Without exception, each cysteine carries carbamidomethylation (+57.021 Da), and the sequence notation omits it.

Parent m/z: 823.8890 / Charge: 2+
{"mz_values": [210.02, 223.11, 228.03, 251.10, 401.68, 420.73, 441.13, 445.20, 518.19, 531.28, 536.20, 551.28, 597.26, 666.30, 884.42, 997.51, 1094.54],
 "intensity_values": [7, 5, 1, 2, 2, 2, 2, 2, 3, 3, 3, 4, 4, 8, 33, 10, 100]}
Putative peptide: SYSTNPIAFDADFAK
Conf.: 90%
Lower-ranked matches: n/a
Calculated monoisotopic mass: 1645.7624 Da
Error: +0.6 ppm
Explained intensity: 86%
Bond coverage: 6 of 14
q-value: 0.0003
Fragment matches: 223.11 is a2, 251.10 is b2, 536.20 is b5-NH3, 551.28 is y5, 666.30 is y6, 884.42 is y8, 997.51 is y9, 1094.54 is y10

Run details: Digestion enzyme: trypsin. Instrument of acquisition: Q Exactive.